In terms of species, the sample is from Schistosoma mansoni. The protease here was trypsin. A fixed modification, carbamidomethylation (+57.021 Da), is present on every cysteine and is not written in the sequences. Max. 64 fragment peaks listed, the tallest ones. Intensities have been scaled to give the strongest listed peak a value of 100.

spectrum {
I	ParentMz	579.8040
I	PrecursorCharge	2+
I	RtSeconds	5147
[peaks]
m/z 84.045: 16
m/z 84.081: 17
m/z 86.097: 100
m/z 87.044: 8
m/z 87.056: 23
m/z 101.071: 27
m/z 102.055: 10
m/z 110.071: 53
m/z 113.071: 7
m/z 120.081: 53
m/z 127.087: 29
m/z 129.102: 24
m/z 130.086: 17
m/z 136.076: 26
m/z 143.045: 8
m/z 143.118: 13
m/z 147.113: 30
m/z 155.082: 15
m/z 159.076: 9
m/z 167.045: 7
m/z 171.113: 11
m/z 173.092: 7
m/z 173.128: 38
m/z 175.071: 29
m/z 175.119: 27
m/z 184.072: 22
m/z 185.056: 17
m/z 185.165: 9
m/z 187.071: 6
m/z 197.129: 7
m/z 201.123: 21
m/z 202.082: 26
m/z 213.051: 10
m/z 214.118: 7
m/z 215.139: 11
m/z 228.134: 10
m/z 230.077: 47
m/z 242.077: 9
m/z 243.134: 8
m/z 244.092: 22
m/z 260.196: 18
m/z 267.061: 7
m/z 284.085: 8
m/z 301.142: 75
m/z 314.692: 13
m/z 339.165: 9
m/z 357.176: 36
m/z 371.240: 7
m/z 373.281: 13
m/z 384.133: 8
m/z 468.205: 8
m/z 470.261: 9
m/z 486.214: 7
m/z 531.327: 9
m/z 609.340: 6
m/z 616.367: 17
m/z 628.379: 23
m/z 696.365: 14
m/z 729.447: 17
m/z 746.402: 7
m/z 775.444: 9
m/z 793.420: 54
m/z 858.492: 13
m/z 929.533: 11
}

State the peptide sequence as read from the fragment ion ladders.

From precursor m/z 579.8040 and charge 2+, the neutral mass comes to 1157.593 Da.

With water plus a proton (19.018) as the starting point, the y ladder from the C-terminus reads:
y1 147.113: +128.095 = K
y2 260.196: +113.083 = L/I
y3 373.281: +113.085 = L/I
y5 616.367: +243.086 = a gap consistent with D + Q, or E + N, or G + W
y6 729.447: +113.080 = L/I
y7 858.492: +129.045 = E
y8 929.533: +71.041 = A
From the last y ion up to MH+: 229.07 = a gap consistent with D + N

Together the steps give <229.07>AEL<243.086>LLK, with each open stretch written as its mass. Leu and Ile weigh the same, so both are written L.

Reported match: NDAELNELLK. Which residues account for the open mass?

Gap 229.07 -> ND (229.070)
Gap 243.086 -> NE (243.086)
Total: 1157.593 Da calculated, 1157.593 Da from the precursor.

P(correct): 99%
Peak identities:
86.097	imm. L/I
230.077	b2
357.176	int ELN
147.113	y1
202.082	a2
129.102	y1-H2O
87.056	a1
260.196	y2
729.447	y6
616.367	y5
84.081	imm. K-NH3
130.086	y1-NH3
84.045	imm. E-H2O
858.492	y7
373.281	y3
929.533	y8
102.055	imm. E
213.051	b2-NH3
339.165	int ELN-H2O
470.261	int LNEL
284.085	b3-NH3